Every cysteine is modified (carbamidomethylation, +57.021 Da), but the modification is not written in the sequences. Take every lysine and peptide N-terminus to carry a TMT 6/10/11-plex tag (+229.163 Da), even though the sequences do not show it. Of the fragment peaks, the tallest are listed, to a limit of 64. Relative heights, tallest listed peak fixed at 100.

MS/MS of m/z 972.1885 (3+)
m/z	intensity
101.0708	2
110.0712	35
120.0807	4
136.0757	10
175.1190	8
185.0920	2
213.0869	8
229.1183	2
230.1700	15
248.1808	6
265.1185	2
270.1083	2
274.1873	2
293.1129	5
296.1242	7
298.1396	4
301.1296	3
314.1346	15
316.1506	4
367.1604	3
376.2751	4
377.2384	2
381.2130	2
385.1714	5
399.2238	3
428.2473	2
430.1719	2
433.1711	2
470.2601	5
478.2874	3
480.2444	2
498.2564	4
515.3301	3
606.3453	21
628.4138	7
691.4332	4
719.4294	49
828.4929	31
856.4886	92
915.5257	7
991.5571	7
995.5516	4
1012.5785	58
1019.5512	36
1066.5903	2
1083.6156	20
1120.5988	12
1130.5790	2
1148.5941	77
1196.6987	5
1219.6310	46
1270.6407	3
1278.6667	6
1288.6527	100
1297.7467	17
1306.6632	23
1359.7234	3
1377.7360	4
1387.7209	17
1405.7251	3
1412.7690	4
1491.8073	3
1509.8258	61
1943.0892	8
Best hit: FTQLHYEASVPDTIAPGTELLQVR
How sure: 0.99
PTMs: only the fixed ones | Elemental formula: C129[13C]4H209N32[15N]O40 | Monoisotopic mass: 2913.5439 Da | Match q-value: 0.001 | Source protein: Protocadherin Fat 2 (FAT2, Q9NYQ8) | Taxon: Homo sapiens | Neutral mass: 2913.544 Da | Residues whose order the peaks leave open: G17-E19, L21-Q22
Marked peaks:
101.0708	2	imm(Q)
110.0712	35	imm(H)
120.0807	4	imm(F)
136.0757	10	imm(Y)
175.1190	8	y1
185.0920	2	int. PD-CO
213.0869	8	int. PD
229.1183	2	?
230.1700	15	cleaved tag
248.1808	6	?
265.1185	2	int. YE-CO
270.1083	2	?
274.1873	2	y2
293.1129	5	int. YE
296.1242	7	int. PDT-H2O
298.1396	4	?
301.1296	3	int. HY
314.1346	15	int. PDT
316.1506	4	?
367.1604	3	?
376.2751	4	?
377.2384	2	b1
381.2130	2	?
385.1714	5	int. PGTE
399.2238	3	?
428.2473	2	?
430.1719	2	int. HYE
433.1711	2	?
470.2601	5	?
478.2874	3	b2
480.2444	2	?
498.2564	4	int. PDTIA
515.3301	3	y4
606.3453	21	b3
628.4138	7	y5
691.4332	4	a4
719.4294	49	b4
828.4929	31	a5
856.4886	92	b5
915.5257	7	y8
991.5571	7	a6
995.5516	4	y9-NH3
1012.5785	58	y9
1019.5512	36	b6
1066.5903	2	y10-NH3
1083.6156	20	y10
1120.5988	12	a7
1130.5790	2	b7-H2O
1148.5941	77	b7
1196.6987	5	y11
1219.6310	46	b8
1270.6407	3	?
1278.6667	6	a9
1288.6527	100	b9-H2O
1297.7467	17	y12
1306.6632	23	b9
1359.7234	3	?
1377.7360	4	a10
1387.7209	17	b10-H2O
1405.7251	3	b10
1412.7690	4	y13
1491.8073	3	y14-H2O
1509.8258	61	y14
1943.0892	8	?

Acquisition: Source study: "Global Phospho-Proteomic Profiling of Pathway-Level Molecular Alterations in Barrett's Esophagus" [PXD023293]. Sampled organism(s): Homo sapiens. Sample details: material: esophageal biopsy; multiplexed: Barrett's esophagus, paired adjacent normal and non-Barrett's control biopsies. Protease for the digest: trypsin. Acquisition instrument: Q Exactive HF-X. Fragments with a clear isotope pattern were recalculated as singly charged ions.